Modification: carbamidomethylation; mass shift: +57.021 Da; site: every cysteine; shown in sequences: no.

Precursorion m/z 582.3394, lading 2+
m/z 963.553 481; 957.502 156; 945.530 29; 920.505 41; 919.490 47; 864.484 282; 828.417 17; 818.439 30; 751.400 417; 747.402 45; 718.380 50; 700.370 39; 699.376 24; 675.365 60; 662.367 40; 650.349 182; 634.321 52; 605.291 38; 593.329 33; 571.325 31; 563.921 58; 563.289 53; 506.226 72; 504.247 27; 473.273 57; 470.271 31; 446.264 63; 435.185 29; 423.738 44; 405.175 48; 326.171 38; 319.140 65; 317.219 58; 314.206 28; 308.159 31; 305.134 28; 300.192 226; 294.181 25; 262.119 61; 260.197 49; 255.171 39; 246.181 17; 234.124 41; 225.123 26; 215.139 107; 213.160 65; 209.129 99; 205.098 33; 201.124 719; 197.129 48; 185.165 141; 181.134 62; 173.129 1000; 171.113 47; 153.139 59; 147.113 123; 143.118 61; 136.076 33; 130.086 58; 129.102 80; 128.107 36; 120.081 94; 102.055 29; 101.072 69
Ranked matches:
1) TVVLTGFEAVK (very strong)
Calculated monoisotopic mass: 1162.6598 Da | Mass error: +3.8 ppm | Explained intensity: 73% | Protein match: Cytochrome P450 2W1 (CYP2W1, Q8TAV3) | Residues: 76-86
Ions assigned:
immonium E: 102.06
immonium F: 120.08
y_1-H2O: 129.10
y_1-NH3: 130.09
AV-CO internal: 143.12
y_1: 147.11
AV internal: 171.11
a_2: 173.13
VL-CO internal: 185.17
LT-H2O internal: 197.13
b_2: 201.12
GF internal: 205.10
VL internal: 213.16
LT internal: 215.14
y_2: 246.18
b_3: 300.19
VLT internal: 314.21
y_3: 317.22
GFEA internal: 405.18
y_8-H2O²⁺: 423.74
TGFE internal: 435.19
y_4: 446.26
y_9-H2O²⁺: 473.27
y_5: 593.33
y_6: 650.35
y_7: 751.40
y_8: 864.48
y_9: 963.55

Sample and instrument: The sample was taken from Homo sapiens. Protease for the digest: trypsin. Precursor fragmentation: HCD.